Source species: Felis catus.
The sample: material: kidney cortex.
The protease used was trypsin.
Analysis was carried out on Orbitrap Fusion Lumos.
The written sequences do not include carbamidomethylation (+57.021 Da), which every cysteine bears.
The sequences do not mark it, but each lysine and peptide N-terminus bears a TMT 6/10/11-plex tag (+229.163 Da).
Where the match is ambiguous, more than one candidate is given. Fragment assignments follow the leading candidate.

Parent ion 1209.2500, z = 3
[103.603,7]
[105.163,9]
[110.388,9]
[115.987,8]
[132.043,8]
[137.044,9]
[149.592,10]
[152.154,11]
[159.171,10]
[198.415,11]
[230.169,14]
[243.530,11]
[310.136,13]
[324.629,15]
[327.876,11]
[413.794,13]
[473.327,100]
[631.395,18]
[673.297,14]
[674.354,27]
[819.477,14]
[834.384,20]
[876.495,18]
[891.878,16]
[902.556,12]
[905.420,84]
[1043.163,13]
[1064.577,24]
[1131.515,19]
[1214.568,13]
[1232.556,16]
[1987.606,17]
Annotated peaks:
- 230.169: tag ion
- 473.327: y2
- 631.395: y4
- 674.354: b4
- 819.477: y6
- 834.384: b5
- 876.495: y7
- 905.420: b6
- 1064.577: y9
- 1131.515: b8
- 1232.556: b9
Assignment: EDTVCAPETMSSEDMLFLLYTSGSTGTPK (90%)
Formula: C150[13C]8H251N33[15N]2O55S3 | Explained intensity: 60% | Cleavages seen: 10 of 28 | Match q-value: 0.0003 | Observed mass: 3624.728 Da